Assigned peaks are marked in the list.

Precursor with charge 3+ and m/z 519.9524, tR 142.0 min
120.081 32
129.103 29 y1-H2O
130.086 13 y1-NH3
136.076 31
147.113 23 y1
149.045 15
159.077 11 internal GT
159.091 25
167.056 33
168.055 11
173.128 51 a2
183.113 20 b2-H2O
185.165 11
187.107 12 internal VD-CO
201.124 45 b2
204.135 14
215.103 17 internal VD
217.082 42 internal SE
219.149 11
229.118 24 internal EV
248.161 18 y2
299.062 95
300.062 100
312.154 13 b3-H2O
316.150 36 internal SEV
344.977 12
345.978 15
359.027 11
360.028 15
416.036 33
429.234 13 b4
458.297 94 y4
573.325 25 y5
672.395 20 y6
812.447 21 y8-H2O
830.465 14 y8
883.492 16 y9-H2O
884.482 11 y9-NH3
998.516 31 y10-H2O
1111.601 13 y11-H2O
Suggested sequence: ISEVLDAGTVDPLTK
Confidence: very strong
Monoisotopic mass: 1556.8298 Da; Precursor error: +3.6 ppm; Matched intensity: 57%; Species: Homo sapiens; Precursor neutral mass: 1556.835 Da

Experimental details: organism=Homo sapiens. Peptides were generated by digestion with trypsin. Ion dissociation was performed by HCD.